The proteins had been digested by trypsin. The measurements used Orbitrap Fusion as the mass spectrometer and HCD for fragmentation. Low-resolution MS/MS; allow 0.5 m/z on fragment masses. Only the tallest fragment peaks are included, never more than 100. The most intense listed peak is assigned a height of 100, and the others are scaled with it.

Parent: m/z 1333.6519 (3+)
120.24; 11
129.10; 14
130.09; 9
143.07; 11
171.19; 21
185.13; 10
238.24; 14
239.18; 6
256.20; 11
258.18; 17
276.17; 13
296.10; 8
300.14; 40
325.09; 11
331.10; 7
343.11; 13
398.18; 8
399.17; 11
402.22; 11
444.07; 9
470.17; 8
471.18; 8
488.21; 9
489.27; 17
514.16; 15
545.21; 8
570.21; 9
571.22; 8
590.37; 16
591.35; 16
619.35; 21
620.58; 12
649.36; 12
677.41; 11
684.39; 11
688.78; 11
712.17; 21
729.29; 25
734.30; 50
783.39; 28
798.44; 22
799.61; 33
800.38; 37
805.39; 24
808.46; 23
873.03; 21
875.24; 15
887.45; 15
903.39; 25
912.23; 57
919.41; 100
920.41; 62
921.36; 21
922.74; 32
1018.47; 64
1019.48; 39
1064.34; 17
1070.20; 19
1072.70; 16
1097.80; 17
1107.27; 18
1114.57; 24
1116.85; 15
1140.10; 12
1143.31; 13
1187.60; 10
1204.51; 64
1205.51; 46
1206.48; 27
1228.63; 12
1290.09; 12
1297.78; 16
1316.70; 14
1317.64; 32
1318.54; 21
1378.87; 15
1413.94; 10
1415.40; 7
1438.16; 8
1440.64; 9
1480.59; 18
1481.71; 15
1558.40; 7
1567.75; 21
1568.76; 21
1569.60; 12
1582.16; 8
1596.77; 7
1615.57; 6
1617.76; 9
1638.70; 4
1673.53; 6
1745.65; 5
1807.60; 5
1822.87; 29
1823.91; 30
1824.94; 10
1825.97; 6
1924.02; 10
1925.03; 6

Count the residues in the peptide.
Length: 38 residues.

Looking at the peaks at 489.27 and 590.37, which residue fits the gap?
Observed 101.10, residue mass 101.05, matched to threonine (T).

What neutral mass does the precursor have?
In daltons, 3997.934, from (m/z − 1.00728) × 3.

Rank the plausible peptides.
AVEVDNTASNLNSNDAFVLTTPSASYLWVGQGSTNVEK (prob. 0.99)

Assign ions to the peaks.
[(129.10, "y1-H2O"), (143.07, "a2"), (171.19, "b2"), (276.17, "y2"), (300.14, "b3"), (399.17, "b4"), (489.27, "y4"), (514.16, "b5"), (590.37, "y5"), (677.41, "y6"), (729.29, "b7"), (734.30, "y7"), (783.39, "b8-NH3"), (800.38, "b8"), (808.46, "b16++"), (887.45, "b9"), (912.23, "y17++"), (919.41, "y9"), (920.41, "y9 isotope"), (1018.47, "y10"), (1019.48, "y10 isotope"), (1114.57, "b11"), (1204.51, "y11"), (1205.51, "y11 isotope"), (1317.64, "y12"), (1318.54, "y12 isotope"), (1480.59, "y13"), (1481.71, "y13 isotope"), (1567.75, "y14"), (1568.76, "y14 isotope"), (1615.57, "b16"), (1638.70, "y15"), (1745.65, "b17-NH3"), (1822.87, "y17"), (1823.91, "y17 isotope"), (1924.02, "y18"), (1925.03, "y18 isotope")]